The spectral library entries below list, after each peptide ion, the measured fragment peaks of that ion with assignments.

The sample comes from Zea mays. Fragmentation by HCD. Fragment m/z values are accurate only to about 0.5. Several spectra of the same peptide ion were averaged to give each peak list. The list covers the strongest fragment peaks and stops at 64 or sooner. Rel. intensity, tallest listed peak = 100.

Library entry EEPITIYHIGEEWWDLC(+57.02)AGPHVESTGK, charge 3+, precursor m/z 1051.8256
m/z 129.4 intensity 84
m/z 130.1 intensity 44
m/z 136.0 intensity 74
m/z 147.1 intensity 47 ion y1
m/z 157.0 intensity 36
m/z 159.1 intensity 100 ion imm(W)
m/z 175.1 intensity 61
m/z 183.2 intensity 88
m/z 185.2 intensity 53
m/z 187.1 intensity 40
m/z 211.2 intensity 38
m/z 213.2 intensity 41
m/z 214.2 intensity 37
m/z 231.1 intensity 42
m/z 233.2 intensity 44
m/z 244.2 intensity 52
m/z 259.1 intensity 51
m/z 294.3 intensity 51
m/z 312.3 intensity 55
m/z 315.2 intensity 41
m/z 343.2 intensity 38
m/z 356.2 intensity 34 ion b3
m/z 389.3 intensity 56
m/z 392.3 intensity 46 ion y4
m/z 414.3 intensity 37
m/z 456.4 intensity 35
m/z 521.3 intensity 51 ion y5
m/z 571.5 intensity 38
m/z 620.6 intensity 36 ion y6
m/z 628.5 intensity 48
m/z 821.3 intensity 44
m/z 822.2 intensity 37
m/z 838.6 intensity 44
m/z 854.6 intensity 60 ion y8
m/z 855.6 intensity 51
m/z 872.6 intensity 36
m/z 911.6 intensity 83 ion y9
m/z 912.5 intensity 53 ion y9 iso1
m/z 916.5 intensity 37
m/z 922.7 intensity 44
m/z 960.4 intensity 38
m/z 965.5 intensity 37
m/z 966.6 intensity 87
m/z 982.7 intensity 65 ion y10
m/z 983.7 intensity 60
m/z 984.7 intensity 39
m/z 1029.9 intensity 48 ion y18^2
m/z 1030.7 intensity 58
m/z 1086.8 intensity 37 ion b17^2
m/z 1099.7 intensity 39
m/z 1142.6 intensity 98 ion y11
m/z 1143.7 intensity 61 ion y11 iso1
m/z 1144.7 intensity 43
m/z 1154.8 intensity 79 ion y20^2
m/z 1155.7 intensity 64
m/z 1204.9 intensity 64
m/z 1236.7 intensity 91
m/z 1237.7 intensity 36
m/z 1255.7 intensity 60 ion y12
m/z 1256.8 intensity 44 ion y12 iso1
m/z 1344.0 intensity 54
m/z 1370.9 intensity 92 ion y13
m/z 1371.8 intensity 45 ion y13 iso1
m/z 1449.1 intensity 64
Chance of being right: 99%